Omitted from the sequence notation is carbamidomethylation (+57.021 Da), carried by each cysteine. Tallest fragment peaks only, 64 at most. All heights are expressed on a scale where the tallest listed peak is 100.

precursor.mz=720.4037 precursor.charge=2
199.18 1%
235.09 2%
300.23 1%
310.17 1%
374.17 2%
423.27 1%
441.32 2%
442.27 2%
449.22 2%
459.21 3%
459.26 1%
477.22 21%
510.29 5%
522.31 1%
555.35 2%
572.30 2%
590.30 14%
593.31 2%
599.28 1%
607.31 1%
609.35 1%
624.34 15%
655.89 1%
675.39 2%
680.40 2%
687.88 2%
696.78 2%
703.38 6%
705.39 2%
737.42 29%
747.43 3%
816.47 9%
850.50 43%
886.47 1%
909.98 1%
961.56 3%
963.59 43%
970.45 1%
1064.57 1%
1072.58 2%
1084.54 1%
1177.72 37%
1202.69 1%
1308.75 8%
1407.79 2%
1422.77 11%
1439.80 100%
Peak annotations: 1439.80 is p; 963.59 is y8; 850.50 is y7; 1177.72 is y9; 737.42 is y6; 477.22 is b3; 624.34 is y5; 590.30 is b4; 816.47 is b6; 1308.75 is y10; 703.38 is b5; 510.29 is y4; 459.21 is b3-H2O; 449.22 is a3; 675.39 is a5; 235.09 is a2; 572.30 is b4-H2O; 459.26 is int MK[hydroxyisobutyryl]L; 607.31 is y5-NH3; 310.17 is y2
Matches:
1. MMK[hydroxyisobutyryl]LIINSLYK - 90%
Molecular formula: C66H114N14O17S2
Bond coverage: 8 of 10
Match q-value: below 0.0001
Source protein: Endoplasmin (Hsp90b1, P08113)
Species: Mus musculus
Residues whose order the peaks leave open: S8-L9, Y10-K11

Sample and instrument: The analysed material came from Mus musculus. Experimental condition: material: kidney. Cleavage enzyme: trypsin. The measurements were made on timsTOF Pro. Peaks come from MaxQuant's processed lists, in which most multiply charged fragments are given as 1+.